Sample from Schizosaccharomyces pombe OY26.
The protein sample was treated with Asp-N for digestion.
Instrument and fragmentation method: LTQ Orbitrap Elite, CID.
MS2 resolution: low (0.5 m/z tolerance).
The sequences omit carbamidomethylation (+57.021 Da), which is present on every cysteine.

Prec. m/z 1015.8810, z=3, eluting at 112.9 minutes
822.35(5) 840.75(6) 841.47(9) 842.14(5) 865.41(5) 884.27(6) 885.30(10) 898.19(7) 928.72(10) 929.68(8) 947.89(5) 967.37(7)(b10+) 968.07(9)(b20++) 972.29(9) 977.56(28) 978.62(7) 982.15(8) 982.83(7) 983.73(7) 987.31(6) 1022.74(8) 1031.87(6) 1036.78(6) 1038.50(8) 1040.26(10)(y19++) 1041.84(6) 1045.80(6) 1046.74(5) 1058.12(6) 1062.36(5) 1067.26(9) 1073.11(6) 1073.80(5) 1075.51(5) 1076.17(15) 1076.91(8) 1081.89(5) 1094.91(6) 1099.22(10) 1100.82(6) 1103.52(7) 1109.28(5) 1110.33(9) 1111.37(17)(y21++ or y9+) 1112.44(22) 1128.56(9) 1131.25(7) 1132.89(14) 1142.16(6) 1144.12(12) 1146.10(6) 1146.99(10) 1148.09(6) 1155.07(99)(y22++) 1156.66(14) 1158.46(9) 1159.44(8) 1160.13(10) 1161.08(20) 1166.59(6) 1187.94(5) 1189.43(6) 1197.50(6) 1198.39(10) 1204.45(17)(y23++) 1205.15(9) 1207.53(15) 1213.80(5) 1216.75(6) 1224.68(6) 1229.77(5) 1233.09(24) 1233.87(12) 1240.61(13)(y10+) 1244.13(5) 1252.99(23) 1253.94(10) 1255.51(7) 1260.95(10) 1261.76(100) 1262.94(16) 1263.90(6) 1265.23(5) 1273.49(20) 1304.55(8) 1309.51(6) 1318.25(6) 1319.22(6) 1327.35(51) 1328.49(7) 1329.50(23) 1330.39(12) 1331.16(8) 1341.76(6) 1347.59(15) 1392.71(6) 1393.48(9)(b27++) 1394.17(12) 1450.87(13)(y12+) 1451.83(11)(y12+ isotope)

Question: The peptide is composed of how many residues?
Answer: Residue count: 29.

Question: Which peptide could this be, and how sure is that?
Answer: DFMMGGVSAAVSKTAAAPIERVKLLIQNQ 0.99